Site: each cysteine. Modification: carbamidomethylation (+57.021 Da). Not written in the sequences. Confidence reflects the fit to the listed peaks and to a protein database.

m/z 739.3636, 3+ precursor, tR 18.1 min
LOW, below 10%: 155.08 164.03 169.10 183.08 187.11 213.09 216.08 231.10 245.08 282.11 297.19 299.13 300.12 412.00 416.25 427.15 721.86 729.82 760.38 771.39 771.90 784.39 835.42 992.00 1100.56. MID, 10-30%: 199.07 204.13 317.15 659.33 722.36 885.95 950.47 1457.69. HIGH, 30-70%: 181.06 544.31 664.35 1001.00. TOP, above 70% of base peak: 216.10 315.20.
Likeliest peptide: SQTETQVDARPAATTN(deam)GATPAK, 99%
Modified residues: deamidation on N16
Precursor error: -1.2 ppm
Intensity explained: 78%
From protein: Tetratricopeptide repeat protein (MXAN_4870, Q1D2U5)
Location: 1185-1206
Species: Myxococcus xanthus
Order taken from the database: S1-Q2, A9-R10, P11-T14, G17-A18, P20-K22
Peak annotations: 169.10: internal PA | 199.07: b2-NH3 | 213.09: internal TE-H2O | 216.10: b2 | 231.10: internal TE | 297.19: y3-H2O | 299.13: b3-H2O | 300.12: b3-NH3 | 315.20: y3 | 317.15: b3 | 416.25: y4 | 544.31: y6 | 659.33: y7 | 664.35: y14++ | 721.86: y15++ | 760.38: y8 | 771.39: y16++ | 771.90: y16++ isotope | 835.42: y17++ | 885.95: y18++ | 950.47: y19++ | 992.00: y20-H2O++ | 1001.00: y20++ | 1100.56: y12

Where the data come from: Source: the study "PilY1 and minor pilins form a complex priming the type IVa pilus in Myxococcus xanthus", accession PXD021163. The sample was taken from Myxococcus xanthus DK 1622. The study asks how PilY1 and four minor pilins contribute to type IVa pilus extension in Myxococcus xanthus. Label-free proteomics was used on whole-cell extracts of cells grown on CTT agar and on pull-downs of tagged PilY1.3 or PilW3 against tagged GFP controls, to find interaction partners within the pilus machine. Digestion protease: trypsin. Measured on Q Exactive.